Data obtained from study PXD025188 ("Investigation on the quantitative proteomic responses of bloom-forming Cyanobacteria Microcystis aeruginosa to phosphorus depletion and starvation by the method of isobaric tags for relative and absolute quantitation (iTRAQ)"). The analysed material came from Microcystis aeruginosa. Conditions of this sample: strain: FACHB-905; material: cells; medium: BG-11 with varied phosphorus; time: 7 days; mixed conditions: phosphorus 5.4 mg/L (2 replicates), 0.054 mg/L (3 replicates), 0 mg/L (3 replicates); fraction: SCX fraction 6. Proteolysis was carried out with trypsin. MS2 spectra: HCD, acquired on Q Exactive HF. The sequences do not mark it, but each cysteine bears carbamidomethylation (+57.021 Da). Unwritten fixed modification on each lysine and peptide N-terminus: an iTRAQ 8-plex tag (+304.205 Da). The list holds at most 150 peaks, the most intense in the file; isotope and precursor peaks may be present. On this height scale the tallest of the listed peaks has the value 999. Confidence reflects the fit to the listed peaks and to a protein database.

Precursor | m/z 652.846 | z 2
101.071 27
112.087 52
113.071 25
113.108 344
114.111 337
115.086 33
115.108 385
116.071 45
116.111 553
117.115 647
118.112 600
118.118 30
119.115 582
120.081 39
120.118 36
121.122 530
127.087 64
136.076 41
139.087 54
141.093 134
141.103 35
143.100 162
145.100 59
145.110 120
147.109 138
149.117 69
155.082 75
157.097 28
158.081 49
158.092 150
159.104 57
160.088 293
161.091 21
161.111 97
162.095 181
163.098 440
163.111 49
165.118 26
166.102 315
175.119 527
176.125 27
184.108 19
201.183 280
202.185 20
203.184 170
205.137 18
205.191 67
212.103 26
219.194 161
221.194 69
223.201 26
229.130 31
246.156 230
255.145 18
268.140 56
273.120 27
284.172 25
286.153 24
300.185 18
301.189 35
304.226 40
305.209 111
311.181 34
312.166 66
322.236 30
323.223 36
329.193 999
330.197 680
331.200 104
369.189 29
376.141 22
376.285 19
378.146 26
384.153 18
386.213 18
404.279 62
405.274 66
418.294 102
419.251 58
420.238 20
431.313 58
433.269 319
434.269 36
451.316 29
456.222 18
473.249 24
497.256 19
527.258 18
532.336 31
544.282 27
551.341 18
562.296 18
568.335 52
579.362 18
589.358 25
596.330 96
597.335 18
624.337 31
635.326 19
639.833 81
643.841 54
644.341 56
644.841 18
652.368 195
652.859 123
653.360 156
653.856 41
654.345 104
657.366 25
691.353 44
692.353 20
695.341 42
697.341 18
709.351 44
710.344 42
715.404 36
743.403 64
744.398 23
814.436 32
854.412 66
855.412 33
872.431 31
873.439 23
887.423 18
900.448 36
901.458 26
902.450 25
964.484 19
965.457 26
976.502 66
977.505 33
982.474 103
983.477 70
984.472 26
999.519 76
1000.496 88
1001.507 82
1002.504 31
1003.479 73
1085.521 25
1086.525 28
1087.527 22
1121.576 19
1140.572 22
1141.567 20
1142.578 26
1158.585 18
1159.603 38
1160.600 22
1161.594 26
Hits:
* QYFASGTAR (confidence 0.98)
Modified residues: only the fixed ones | Chemical formula: C51[13C]7H89N16[15N]O17 | Calculated monoisotopic mass: 1303.6828 Da | Explained intensity: 51% | Backbone bonds with an ion: 6 of 8 | Source protein: Phycobilisome core component (apcF, B0JFY1) | Measured neutral mass: 1303.677 Da
Annotated peaks: 175.119 [y1], 246.156 [y2], 562.296 [y6], 709.351 [y7], 872.431 [y8], 433.269 [b1], 596.330 [b2], 743.403 [b3], 814.436 [b4], 158.092 [y1-NH3], 229.130 [y2-NH3], 329.193 [y3-H2O], 386.213 [y4-H2O], 473.249 [y5-H2O], 544.282 [y6-H2O], 691.353 [y7-H2O], 854.412 [y8-H2O], 405.274 [a1], 568.335 [a2], 715.404 [a3], 643.841 [precursor-H2O++], 644.341 [precursor-NH3++], 101.071 [imm. Q], 112.087 [imm. R-NH3], 136.076 [imm. Y], 305.209 [cleaved tag], 113.108 [reporter ion], 114.111 [reporter ion], 115.108 [reporter ion], 116.111 [reporter ion], 117.115 [reporter ion], 118.112 [reporter ion], 118.118 [reporter ion], 119.115 [reporter ion], 120.118 [reporter ion], 121.122 [reporter ion], 176.125 [y1 isotope], 434.269 [b1 isotope], 597.335 [b2 isotope], 644.841 [precursor-NH3++ isotope], 692.353 [y7-H2O isotope], 855.412 [y8-H2O isotope], 873.439 [y8 isotope]